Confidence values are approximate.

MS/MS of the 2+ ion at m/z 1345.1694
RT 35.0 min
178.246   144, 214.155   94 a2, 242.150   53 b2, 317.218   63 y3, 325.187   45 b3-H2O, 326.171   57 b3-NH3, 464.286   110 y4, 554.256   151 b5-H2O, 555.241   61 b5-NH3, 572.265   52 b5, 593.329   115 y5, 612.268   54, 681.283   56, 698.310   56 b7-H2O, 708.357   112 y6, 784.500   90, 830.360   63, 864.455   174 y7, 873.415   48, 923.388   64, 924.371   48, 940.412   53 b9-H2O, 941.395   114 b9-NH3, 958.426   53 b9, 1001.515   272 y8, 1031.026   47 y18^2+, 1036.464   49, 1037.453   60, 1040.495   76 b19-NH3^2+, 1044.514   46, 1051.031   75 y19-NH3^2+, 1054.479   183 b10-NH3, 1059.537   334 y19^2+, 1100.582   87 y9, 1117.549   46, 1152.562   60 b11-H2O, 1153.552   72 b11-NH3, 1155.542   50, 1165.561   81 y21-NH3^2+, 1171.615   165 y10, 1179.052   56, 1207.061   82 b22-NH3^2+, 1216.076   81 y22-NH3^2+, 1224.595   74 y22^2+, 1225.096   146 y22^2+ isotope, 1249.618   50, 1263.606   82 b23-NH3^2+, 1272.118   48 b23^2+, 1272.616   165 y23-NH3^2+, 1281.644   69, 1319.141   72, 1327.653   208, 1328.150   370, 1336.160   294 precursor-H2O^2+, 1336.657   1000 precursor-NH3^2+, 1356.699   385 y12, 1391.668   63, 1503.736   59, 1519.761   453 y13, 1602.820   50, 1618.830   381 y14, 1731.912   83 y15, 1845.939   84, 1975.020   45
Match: QLTNDGSQNIVYGQAVHRDEFGIK
Conf.: 99%
Other contenders: none
PTMs: none; Chemical formula: C116H181N35O39; Backbone bonds with an ion: 16 of 23; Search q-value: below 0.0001; Observed mass: 2688.324 Da

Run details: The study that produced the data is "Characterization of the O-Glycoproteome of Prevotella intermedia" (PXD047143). The analysed material came from Prevotella intermedia ATCC 25611 = DSM 20706. Recorded for this sample: strain: ATCC 25611. Protein cleavage by trypsin. Mass spectrometer used: Orbitrap Fusion Lumos.